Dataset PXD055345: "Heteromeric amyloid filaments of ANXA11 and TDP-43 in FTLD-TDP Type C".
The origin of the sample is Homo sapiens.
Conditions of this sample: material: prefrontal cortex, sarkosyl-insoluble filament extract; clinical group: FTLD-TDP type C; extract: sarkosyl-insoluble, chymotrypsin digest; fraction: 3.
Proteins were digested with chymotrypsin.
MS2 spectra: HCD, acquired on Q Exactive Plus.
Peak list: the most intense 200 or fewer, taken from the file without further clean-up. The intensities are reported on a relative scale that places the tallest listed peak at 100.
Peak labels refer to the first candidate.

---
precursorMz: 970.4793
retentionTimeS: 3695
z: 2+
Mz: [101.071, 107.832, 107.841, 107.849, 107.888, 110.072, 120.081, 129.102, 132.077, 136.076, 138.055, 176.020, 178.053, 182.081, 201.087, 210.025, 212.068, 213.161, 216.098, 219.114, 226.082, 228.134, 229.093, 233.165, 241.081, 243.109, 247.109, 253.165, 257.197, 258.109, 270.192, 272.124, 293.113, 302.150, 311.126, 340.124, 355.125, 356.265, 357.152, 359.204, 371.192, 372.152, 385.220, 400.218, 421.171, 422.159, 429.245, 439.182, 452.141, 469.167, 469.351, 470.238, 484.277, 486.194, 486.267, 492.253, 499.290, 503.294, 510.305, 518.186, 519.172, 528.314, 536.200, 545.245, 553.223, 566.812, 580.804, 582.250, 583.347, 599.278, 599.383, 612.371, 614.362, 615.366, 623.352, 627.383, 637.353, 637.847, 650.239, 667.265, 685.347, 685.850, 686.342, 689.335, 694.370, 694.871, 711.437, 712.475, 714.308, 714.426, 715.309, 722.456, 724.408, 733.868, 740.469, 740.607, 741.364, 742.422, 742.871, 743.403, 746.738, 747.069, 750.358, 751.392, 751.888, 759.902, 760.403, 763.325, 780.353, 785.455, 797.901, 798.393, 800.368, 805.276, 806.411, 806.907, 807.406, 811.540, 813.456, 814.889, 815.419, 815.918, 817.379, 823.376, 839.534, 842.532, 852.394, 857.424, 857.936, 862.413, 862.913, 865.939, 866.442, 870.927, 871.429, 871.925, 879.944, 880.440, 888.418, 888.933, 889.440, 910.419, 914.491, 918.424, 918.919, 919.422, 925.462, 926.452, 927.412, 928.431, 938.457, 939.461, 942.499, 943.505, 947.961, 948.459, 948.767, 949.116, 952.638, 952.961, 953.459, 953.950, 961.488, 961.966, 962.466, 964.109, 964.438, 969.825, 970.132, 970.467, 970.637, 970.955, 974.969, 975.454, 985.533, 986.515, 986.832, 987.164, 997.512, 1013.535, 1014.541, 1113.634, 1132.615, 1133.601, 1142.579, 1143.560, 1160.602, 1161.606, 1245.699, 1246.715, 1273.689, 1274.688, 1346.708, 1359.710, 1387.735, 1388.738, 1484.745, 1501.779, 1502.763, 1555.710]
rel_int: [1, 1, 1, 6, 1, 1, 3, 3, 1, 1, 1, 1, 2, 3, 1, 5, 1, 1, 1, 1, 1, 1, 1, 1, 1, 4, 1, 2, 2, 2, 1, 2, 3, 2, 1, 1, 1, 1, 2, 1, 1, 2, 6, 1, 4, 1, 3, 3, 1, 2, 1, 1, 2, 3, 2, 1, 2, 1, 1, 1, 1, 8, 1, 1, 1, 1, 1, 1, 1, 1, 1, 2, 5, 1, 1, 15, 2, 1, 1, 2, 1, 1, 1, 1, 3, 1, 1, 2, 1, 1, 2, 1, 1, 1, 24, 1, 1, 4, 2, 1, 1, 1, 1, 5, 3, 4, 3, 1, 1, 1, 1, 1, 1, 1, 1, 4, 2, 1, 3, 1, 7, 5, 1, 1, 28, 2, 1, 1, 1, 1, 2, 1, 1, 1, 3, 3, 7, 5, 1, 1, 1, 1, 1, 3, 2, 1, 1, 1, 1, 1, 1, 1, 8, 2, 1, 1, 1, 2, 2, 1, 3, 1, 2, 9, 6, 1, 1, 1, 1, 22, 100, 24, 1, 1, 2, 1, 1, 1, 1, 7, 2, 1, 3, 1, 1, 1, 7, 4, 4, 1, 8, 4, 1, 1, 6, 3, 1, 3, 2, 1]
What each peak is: y1 +Y at 182.081; y2 +E at 311.126; y3 +Q at 439.182; y4 +N at 553.223; y5 +N at 667.265; y6 +L at 780.353; y7 +F at 927.412; b2 +LR at 270.192; b3 +D at 385.220; b4 +T at 486.267; b5 +K at 614.362; b6 +Q at 742.422; b7 +A at 813.456; b8 +E at 942.499; b9 +A at 1013.535; b10 +F at 1160.602; b10^2+ at 580.804; b11 +L at 1273.689; b11^2+ at 637.353; b12 +N at 1387.735; b12^2+ at 694.370; b13 +N at 1501.779; b13^2+ at 751.392; b14^2+ +Q at 815.419; b15^2+ +E at 879.944; y2-18 at 293.113; y3-18 at 421.171; y3-17 at 422.159; y4-17 at 536.200; y5-17 at 650.239; y6-17 at 763.325; b2-17 at 253.165; b6-18 at 724.408; b13-17 at 1484.745; b13-17^2+ at 742.871; b14-18^2+ at 806.411; b14-17^2+ at 806.907; b15-17^2+ at 871.429; a6 at 714.426; a10 at 1132.615; a11 at 1245.699; p-17^2+ at 961.966; internal-AE at 201.087; internal-AF at 219.114; internal-LN at 228.134; internal-NN at 229.093; internal-NQ at 243.109; internal-QE at 258.109; internal-AEA at 272.124; internal-NNQ at 357.152; internal-NQE at 372.152; internal-TKQA at 429.245; internal-LNNQ at 470.238; internal-NNQE at 486.194; imm. Q at 101.071; imm. F at 120.081; imm. Y at 136.076; b5 13C at 615.366; b12^2+ 13C at 694.871; b13^2+ 13C at 751.888; b14-17^2+ 13C at 807.406; b14^2+ 13C at 815.918; b15-17^2+ 13C at 871.925; b15^2+ 13C at 880.440; b8 13C at 943.505; p-17^2+ 13C at 962.466; b9 13C at 1014.541; b10 13C at 1161.606; b11 13C at 1274.688; b12 13C at 1388.738
Sequence: LRDTKQAEAFLNNQEY (prob. 99%)
Formula: C84H130N24O29; Monoisotopic mass: 1938.9436 Da; Matched intensity: 36%; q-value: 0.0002; Measured neutral mass: 1938.944 Da; Residues the ladder does not order: L1-R2